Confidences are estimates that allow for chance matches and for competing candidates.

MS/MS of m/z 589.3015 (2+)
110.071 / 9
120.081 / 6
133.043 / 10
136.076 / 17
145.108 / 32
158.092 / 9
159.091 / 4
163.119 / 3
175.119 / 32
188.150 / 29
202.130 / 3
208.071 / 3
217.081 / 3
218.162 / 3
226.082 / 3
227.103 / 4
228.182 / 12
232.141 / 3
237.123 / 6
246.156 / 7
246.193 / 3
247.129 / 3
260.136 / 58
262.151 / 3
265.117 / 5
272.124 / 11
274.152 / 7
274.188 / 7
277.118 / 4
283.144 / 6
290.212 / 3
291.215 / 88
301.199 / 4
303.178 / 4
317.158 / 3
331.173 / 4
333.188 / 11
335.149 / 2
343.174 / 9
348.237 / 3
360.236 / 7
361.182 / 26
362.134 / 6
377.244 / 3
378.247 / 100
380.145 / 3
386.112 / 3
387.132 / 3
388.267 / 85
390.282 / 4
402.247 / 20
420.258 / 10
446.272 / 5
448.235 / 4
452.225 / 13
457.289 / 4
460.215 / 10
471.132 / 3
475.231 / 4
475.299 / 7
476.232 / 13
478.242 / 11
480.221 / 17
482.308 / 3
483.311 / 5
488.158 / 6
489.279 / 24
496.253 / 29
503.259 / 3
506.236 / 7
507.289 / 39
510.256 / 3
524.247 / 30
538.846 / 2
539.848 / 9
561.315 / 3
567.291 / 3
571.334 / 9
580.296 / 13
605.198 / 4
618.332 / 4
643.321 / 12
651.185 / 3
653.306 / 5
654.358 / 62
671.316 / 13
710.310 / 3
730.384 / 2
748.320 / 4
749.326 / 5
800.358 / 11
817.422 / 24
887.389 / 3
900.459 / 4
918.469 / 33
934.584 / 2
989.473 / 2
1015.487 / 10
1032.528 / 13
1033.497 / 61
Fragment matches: 291.215 (y1), 378.247 (y2), 507.289 (y3), 654.358 (y4), 817.422 (y5), 918.469 (y6), 260.136 (b1), 361.182 (b2), 524.247 (b3), 671.316 (b4), 800.358 (b5), 887.389 (b6), 274.188 (y1-NH3), 360.236 (y2-H2O), 489.279 (y3-H2O), 900.459 (y6-H2O), 343.174 (b2-H2O), 506.236 (b3-H2O), 653.306 (b4-H2O), 232.141 (a1), 333.188 (a2), 496.253 (a3), 643.321 (a4), 580.296 (prec-H2O²⁺), 217.081 (internal-ES), 237.123 (internal-TY-CO), 265.117 (internal-TY), 277.118 (internal-FE), 120.081 (imm. F), 136.076 (imm. Y), 145.108 (intact tag)
Ranking: {"(+144.10)-DTYFESK(+144.10)": "very high"}
Modifications: an iTRAQ 4-plex tag on the N-terminus and an iTRAQ 4-plex tag on K7; Elemental formula: C48[13C]6H80N10[15N]2O17; Calculated monoisotopic mass: 1176.5906 Da; Mass error: -1.9 ppm; Matched intensity: 54%; Cleavages seen: 6 of 6; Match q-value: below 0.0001; Organism: Mus musculus

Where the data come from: Species of origin: Mus musculus. Conditions of this sample: material: sperm; itraq mix: Cmtm4 knockout and wild type. Cleavage enzyme: trypsin. Instrument | Q Exactive.